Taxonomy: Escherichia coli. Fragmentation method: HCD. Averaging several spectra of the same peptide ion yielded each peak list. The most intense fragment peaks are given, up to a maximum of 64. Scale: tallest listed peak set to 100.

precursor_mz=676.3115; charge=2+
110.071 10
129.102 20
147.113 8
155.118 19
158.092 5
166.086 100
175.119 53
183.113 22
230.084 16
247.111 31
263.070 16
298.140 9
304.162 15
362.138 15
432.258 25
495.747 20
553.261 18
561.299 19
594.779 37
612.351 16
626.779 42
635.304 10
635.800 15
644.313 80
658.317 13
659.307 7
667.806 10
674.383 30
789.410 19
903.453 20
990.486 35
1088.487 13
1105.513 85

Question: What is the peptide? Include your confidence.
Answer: VM[+15.9949]DSNDLEKER - 99%

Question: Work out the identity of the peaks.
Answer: {"y1": 175.12, "y2": 304.16, "y3": 432.26, "y4": 561.30, "y5": 674.38, "y6": 789.41, "y7": 903.45, "y8": 990.49, "y8^2+": 495.75, "y9": 1105.51, "y9^2+": 553.26, "y10^2+": 626.78, "b2": 247.11, "b3": 362.14, "y1-17": 158.09, "y9-17": 1088.49, "y10-64^2+": 594.78, "b2-64": 183.11, "b3-64": 298.14, "precursor-64^2+": 644.31, "M[+15.9949]D internal": 263.07}

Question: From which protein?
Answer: Large ribosomal subunit assembly factor BipA (bipA, P0DTT0), residues 42 to 52.

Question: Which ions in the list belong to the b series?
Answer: b2 and b3.

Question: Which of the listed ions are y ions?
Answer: y1, y2, y3, y4, y5, y6, y7, y8, y9 and y10.